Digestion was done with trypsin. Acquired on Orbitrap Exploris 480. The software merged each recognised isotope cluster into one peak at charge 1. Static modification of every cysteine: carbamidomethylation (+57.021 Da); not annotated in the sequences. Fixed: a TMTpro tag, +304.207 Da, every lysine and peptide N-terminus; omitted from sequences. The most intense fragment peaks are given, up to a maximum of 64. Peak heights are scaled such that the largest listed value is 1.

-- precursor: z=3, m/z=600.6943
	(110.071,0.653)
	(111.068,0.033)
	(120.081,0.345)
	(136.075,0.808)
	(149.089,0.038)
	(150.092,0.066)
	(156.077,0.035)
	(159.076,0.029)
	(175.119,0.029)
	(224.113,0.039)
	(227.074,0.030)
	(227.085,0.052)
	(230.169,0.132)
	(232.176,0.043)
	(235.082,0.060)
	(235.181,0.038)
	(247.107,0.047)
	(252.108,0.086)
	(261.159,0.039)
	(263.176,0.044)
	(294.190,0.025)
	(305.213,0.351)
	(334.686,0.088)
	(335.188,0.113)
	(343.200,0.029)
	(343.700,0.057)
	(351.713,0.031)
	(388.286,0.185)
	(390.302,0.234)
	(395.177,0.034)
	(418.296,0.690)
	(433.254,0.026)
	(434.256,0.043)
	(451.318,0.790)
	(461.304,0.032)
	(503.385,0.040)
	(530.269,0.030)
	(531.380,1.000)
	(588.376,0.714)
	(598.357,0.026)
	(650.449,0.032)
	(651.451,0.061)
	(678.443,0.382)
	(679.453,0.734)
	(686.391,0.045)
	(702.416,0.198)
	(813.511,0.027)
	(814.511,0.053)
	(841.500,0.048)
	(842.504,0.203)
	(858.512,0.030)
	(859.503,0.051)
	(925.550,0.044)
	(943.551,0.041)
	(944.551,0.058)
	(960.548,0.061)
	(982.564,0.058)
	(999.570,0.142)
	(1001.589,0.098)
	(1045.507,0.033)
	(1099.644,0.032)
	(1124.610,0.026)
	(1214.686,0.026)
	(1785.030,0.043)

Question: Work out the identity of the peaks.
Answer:
y1 +K: 451.318
y2 +H: 588.376
y3 +N: 702.416
y3²⁺: 351.713
y5 +GV: 858.512
b1 +I: 418.296
b2 +L: 531.380
b3 +F: 678.443
b4 +Y: 841.500
b6 +TG: 999.570
y3-NH3²⁺: 343.200
a1: 390.302
a2: 503.385
a3: 650.449
a4: 813.511
TG internal: 159.076
NH-CO internal: 224.113
NH internal: 252.108
LF internal: 261.159
imm H: 110.071
imm F: 120.081
imm Y: 136.075
tag ion: 305.213

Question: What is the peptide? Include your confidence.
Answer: ILFYTGVNHK (very strong)